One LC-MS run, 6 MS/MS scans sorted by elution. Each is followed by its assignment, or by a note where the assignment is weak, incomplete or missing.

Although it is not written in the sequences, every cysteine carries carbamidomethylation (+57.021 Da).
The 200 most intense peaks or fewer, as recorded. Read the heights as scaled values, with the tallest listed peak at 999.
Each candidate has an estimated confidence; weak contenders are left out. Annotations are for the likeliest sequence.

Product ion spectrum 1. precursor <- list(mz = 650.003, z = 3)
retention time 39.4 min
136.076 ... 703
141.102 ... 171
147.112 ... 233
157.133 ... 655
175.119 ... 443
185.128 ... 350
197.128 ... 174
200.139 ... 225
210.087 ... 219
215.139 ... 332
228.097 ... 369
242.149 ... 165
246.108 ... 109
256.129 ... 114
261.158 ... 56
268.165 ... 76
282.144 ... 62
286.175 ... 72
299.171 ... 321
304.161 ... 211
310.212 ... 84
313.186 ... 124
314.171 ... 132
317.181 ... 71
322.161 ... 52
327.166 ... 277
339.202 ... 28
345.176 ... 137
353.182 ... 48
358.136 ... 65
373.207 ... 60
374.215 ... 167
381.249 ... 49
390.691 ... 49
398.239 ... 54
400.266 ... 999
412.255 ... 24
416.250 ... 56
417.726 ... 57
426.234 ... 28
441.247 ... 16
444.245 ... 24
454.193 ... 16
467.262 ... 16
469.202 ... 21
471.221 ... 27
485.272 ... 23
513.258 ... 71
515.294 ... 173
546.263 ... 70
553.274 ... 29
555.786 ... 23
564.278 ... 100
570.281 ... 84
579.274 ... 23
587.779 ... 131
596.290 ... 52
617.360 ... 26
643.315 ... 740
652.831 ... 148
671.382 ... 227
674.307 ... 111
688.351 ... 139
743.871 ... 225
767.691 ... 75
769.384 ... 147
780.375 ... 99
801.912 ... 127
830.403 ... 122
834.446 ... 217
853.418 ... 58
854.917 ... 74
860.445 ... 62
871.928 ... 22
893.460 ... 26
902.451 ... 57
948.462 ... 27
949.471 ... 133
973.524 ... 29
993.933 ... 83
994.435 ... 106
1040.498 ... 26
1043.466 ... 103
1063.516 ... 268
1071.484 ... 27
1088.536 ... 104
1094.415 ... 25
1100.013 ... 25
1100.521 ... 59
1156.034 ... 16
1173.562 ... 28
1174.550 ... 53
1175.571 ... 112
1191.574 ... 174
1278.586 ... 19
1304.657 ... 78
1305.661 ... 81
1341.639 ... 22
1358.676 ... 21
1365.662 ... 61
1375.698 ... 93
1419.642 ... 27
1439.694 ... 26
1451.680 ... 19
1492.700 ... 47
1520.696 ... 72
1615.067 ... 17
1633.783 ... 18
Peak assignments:
m/z 136.076: imm(Y)
m/z 157.133: int AL-CO
m/z 175.119: y1
m/z 185.128: int AL
m/z 228.097: b3-H2O
m/z 242.149: int LQ
m/z 246.108: b3
m/z 268.165: int SVV-H2O
m/z 286.175: int SVV
m/z 299.171: y5-NH3 2+
m/z 313.186: int QAL
m/z 317.181: a4
m/z 327.166: b4-H2O
m/z 345.176: b4
m/z 358.136: int QND
m/z 373.207: int SSVV
m/z 398.239: int VVQA
m/z 400.266: y3
m/z 412.255: int VQAL
m/z 416.250: a5
m/z 417.726: y7 2+
m/z 426.234: b5-H2O
m/z 441.247: int QALQ
m/z 444.245: b5
m/z 471.221: int LQND
m/z 515.294: y4
m/z 587.779: y10-NH3 2+
m/z 596.290: y10 2+
m/z 652.831: y11 2+
m/z 671.382: y6
m/z 688.351: y12 2+
m/z 743.871: y13-NH3 2+
m/z 801.912: y14 2+
m/z 834.446: y7
m/z 949.471: y8
m/z 1063.516: y9
m/z 1173.562: y10-H2O
m/z 1174.550: y10-NH3
m/z 1191.574: y10
m/z 1304.657: y11
m/z 1305.661: y11 iso1
m/z 1358.676: y12-NH3
m/z 1375.698: y12
Leading candidate: ASSVVQALQNDYGVDPKR selected as M+1 [0.99]
Modifications: none
Molecular formula: C83H135N25O29
Observed mass: 1946.987 Da (M+1 peak)

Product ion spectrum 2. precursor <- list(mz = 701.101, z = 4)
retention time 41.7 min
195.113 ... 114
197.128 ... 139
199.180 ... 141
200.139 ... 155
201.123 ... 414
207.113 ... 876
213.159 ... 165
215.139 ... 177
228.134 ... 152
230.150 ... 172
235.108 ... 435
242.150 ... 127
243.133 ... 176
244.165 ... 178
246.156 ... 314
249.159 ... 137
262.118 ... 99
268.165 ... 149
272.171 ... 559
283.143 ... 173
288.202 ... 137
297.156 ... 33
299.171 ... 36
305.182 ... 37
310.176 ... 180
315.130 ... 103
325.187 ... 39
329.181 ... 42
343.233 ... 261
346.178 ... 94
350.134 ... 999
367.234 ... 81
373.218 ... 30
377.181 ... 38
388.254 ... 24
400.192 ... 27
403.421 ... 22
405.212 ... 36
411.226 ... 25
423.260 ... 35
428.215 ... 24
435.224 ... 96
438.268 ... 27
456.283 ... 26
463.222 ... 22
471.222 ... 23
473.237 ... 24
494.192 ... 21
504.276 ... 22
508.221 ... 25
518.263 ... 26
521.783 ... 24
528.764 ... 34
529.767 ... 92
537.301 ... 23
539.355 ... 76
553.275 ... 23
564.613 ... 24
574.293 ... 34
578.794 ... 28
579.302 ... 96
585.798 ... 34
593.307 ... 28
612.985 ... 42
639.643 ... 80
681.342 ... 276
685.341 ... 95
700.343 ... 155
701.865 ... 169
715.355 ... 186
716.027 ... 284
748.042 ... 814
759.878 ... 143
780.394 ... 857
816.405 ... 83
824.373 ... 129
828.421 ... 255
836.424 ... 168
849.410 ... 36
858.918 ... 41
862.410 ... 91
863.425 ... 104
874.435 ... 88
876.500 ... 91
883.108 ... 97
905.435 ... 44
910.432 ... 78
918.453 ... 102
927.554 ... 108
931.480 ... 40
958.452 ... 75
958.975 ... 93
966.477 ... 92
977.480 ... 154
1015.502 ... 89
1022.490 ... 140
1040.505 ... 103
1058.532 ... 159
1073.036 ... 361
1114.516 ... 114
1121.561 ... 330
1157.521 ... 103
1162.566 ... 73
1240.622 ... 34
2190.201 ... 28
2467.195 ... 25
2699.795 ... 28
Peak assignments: none made
Leading candidate: no reliable match
Observed mass: 2800.375 Da

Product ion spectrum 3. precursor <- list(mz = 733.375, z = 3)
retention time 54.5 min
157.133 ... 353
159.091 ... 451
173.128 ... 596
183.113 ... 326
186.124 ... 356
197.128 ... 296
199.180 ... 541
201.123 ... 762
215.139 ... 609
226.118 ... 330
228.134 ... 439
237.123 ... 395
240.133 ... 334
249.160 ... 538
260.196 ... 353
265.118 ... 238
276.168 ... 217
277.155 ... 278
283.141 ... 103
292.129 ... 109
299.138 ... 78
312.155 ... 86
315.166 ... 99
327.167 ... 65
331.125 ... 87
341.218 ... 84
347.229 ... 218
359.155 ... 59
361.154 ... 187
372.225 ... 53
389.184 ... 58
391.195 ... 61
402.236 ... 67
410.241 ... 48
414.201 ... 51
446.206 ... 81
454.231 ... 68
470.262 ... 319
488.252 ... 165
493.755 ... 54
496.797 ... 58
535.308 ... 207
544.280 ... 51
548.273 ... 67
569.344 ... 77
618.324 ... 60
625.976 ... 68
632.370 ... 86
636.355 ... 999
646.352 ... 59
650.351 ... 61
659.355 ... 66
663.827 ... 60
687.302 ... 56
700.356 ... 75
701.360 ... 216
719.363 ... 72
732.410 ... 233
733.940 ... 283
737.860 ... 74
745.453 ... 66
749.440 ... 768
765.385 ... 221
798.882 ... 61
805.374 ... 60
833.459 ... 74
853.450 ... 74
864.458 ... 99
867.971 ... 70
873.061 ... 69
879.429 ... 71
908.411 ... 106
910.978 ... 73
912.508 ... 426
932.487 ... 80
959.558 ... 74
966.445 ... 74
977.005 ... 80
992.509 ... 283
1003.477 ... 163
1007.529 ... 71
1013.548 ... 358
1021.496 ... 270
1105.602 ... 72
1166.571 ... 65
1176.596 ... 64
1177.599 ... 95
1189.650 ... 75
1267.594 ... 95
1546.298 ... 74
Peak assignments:
m/z 260.196: y2
m/z 347.229: y3
m/z 535.308: y5
m/z 636.355: y6
m/z 749.440: y7
m/z 908.411: b9
m/z 912.508: y8
m/z 1003.477: b10-H2O
m/z 1013.548: y9
m/z 1021.496: b10
m/z 1267.594: b12-H2O
Leading candidate: SGTNEFKGSLYTYITSTSLK selected as M+1 [0.90]
Modifications: none
Molecular formula: C98H153N23O34
Observed mass: 2197.103 Da (M+1 peak)

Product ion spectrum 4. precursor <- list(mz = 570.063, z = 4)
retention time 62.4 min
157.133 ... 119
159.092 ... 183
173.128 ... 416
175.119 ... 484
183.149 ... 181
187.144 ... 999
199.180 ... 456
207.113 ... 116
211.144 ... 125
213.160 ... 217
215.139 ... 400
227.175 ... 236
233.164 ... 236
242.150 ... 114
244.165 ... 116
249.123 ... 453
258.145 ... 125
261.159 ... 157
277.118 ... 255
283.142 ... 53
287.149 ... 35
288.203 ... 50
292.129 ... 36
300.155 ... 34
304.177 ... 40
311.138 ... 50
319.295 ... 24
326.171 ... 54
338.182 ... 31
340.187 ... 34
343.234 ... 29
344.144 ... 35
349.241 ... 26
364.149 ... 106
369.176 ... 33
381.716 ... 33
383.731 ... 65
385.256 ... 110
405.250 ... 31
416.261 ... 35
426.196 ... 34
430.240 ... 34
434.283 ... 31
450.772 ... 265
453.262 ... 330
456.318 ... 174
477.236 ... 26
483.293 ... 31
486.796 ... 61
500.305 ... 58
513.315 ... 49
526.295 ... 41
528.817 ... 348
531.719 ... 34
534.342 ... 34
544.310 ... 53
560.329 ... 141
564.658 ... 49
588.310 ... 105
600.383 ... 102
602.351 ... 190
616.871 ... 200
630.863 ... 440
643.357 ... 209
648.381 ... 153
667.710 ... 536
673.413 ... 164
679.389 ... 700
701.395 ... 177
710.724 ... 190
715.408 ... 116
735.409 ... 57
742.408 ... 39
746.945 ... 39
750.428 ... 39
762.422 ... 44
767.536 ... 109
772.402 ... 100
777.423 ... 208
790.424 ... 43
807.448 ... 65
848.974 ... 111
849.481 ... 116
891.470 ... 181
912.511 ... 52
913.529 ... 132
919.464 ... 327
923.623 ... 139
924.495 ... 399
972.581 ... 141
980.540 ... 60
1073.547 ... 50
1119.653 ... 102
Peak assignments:
m/z 175.119: y1
m/z 249.123: a2
m/z 258.145: int GVT
m/z 277.118: b2
m/z 340.187: int PLE
m/z 450.772: y8 2+
m/z 453.262: y13 3+
m/z 500.305: y9 2+
m/z 528.817: y10 2+
m/z 602.351: y11 2+
m/z 630.863: y12 2+
m/z 679.389: y13 2+
m/z 790.424: b6
m/z 848.974: y16 2+
m/z 849.481: y16 2+ iso1
m/z 891.470: a7
m/z 919.464: b7
m/z 1073.547: b9
Leading candidate: FEFRPLEPGFGVTIGNALRR selected as M+1 [0.99]
Modifications: none
Molecular formula: C105H162N30O27
Observed mass: 2276.223 Da (M+1 peak)

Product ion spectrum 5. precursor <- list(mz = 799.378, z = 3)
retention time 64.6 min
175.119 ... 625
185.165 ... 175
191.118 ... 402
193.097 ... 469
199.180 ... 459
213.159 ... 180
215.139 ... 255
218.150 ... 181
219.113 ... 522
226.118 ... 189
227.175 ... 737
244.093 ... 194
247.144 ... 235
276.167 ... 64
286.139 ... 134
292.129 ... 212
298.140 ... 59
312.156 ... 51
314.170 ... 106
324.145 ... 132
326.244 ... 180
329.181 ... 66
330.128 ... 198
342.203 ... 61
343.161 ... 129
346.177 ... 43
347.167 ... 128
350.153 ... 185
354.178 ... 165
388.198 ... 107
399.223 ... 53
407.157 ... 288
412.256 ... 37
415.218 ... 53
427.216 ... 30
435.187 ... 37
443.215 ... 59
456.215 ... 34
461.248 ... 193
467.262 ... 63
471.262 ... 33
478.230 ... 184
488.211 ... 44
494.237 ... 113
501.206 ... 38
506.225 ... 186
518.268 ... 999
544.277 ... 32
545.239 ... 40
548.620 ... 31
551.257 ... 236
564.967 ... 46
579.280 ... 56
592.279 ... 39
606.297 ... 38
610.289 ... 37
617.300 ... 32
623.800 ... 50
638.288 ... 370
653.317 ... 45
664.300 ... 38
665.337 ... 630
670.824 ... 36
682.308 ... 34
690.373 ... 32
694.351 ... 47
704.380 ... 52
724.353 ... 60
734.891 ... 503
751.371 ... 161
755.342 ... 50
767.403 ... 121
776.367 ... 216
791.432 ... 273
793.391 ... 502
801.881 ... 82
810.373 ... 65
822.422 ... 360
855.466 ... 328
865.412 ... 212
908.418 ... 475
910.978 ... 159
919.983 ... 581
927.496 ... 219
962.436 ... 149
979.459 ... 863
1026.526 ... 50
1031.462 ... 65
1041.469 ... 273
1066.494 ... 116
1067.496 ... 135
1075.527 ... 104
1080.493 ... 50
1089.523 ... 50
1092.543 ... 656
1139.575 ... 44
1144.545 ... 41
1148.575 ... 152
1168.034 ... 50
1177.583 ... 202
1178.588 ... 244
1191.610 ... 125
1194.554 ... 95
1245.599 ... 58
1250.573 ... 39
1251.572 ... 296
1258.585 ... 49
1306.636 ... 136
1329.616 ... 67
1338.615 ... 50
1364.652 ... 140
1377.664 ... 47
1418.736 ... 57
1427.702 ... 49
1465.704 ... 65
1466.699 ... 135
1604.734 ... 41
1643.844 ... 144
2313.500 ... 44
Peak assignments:
m/z 175.119: y1
m/z 191.118: a2
m/z 219.113: b2
m/z 276.167: y2
m/z 329.181: int TLGG
m/z 350.153: b3
m/z 388.198: y7-H2O 2+
m/z 461.248: y4
m/z 518.268: y5
m/z 592.279: b10-H2O 2+
m/z 665.337: y6
m/z 724.353: y15-H2O 2+
m/z 776.367: y7-NH3
m/z 793.391: y7
m/z 801.881: y16 2+
m/z 908.418: y8
m/z 962.436: y9-NH3
m/z 979.459: y9
m/z 1031.462: b8
m/z 1066.494: y10
m/z 1067.496: y10 iso1
m/z 1080.493: y20-NH3 2+
m/z 1144.545: b9
m/z 1194.554: y12
m/z 1251.572: y13
m/z 1258.585: b11
m/z 1329.616: b12
m/z 1364.652: y14
m/z 1465.704: y15
m/z 1466.699: y15 iso1
Leading candidate: FAMAWWHTLGGASADQFGGQTR selected as M+1 [0.99]
Modifications: none
Molecular formula: C108H151N31O30S
Observed mass: 2395.112 Da (M+1 peak)

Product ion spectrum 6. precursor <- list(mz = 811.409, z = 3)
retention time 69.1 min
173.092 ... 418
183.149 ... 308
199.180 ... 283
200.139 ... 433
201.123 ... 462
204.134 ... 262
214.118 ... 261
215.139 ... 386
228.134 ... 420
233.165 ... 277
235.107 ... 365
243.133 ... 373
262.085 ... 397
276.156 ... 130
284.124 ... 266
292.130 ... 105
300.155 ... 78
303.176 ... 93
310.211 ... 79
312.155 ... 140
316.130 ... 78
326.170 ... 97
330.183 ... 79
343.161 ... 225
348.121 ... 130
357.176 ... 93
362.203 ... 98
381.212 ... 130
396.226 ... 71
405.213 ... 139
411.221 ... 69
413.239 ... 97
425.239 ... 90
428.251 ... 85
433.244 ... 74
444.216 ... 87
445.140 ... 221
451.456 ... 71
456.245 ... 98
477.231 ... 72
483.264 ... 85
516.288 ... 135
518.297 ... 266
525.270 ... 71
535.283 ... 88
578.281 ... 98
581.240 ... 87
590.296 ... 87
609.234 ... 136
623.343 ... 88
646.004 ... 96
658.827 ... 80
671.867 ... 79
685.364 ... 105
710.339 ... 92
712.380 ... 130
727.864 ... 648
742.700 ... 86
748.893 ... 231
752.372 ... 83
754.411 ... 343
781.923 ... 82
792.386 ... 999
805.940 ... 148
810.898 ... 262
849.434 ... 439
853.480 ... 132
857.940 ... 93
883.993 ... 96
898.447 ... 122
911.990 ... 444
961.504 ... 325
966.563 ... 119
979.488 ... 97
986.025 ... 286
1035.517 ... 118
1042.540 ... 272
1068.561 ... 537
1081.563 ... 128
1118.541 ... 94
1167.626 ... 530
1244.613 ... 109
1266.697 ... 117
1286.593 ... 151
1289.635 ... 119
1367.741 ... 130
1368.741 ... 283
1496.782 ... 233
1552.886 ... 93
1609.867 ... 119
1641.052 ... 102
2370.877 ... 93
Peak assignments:
m/z 173.092: a2
m/z 214.118: int GGV
m/z 276.156: y2
m/z 284.124: b3-CH4SO
m/z 348.121: b3
m/z 405.213: int KEF
m/z 445.140: b4-NH3
m/z 477.231: int EFSL
m/z 581.240: a5
m/z 609.234: b5
m/z 623.343: y5
m/z 748.893: y13 2+
m/z 752.372: y6
m/z 911.990: y17 2+
m/z 1042.540: y19 2+
m/z 1068.561: y9
m/z 1167.626: y10
m/z 1266.697: y11
m/z 1367.741: y12
m/z 1368.741: y12 iso1
m/z 1496.782: y13
m/z 1609.867: y14
Leading candidate: AQ[Deamidated]M[Oxidation]NFGGVIETVVTSKEFSLEK selected as M+1 [0.90]
Modifications: deamidation on Q2 and oxidation on M3
Molecular formula: C107H171N25O37S
Observed mass: 2431.205 Da (M+1 peak)

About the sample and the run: Protease: trypsin. The measurements were made on Q Exactive HF.